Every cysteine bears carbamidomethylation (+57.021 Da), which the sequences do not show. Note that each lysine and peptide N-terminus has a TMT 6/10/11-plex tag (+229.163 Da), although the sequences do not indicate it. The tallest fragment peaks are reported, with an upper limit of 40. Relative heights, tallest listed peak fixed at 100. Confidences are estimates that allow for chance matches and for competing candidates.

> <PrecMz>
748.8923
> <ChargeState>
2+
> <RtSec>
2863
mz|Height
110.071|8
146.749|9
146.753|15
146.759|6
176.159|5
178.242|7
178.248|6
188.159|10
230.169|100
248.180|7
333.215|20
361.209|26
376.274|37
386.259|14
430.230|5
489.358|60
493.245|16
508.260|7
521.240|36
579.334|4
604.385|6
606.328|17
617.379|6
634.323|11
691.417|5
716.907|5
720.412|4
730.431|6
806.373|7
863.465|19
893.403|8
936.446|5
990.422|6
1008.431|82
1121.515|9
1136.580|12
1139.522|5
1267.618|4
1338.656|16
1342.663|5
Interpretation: MCLN[Deamidated]GSDIK
ID confidence: fairly high, 95%
Runners-up: n/a
PTMs: deamidation on N4
Formula: C57[13C]8H111N13[15N]2O20S2
Calculated monoisotopic mass: 1495.7780 Da
Mass error: -5.3 ppm
Matched intensity: 76%
Bond coverage: 7 of 8
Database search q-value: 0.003
Observed mass: 1495.770 Da
Order taken from the database: N4-G5
Peak identities: 230.17 = intact tag | 333.22 = a1 | 361.21 = b1 | 376.27 = y1 | 489.36 = y2 | 493.25 = a2 | 521.24 = b2 | 604.39 = y3 | 606.33 = a3 | 634.32 = b3 | 691.42 = y4 | 730.43 = y5-H2O | 806.37 = b5 | 863.47 = y6 | 893.40 = b6 | 990.42 = b7-H2O | 1008.43 = b7 | 1121.52 = b8 | 1136.58 = y8

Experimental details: The study asks whether the schizophrenia-associated A391T variant of the manganese transporter SLC39A8 changes protein N-glycosylation in the brain, using homozygous knock-in mice compared with wild type. Cortex N-glycopeptides from several mice were enriched, TMT-labelled, pooled and fractionated by high-pH reversed phase. These runs are fractions of one multiplexed pool. Conditions of this sample: organism: Mus musculus; material: cerebral cortex; time: adult; extract: N-glycopeptides (HILIC and multi-lectin enrichment, PNGase F deglycosylated); fraction: 8. Digestion was done with trypsin. How were the spectra acquired? On Orbitrap Fusion Lumos, using HCD.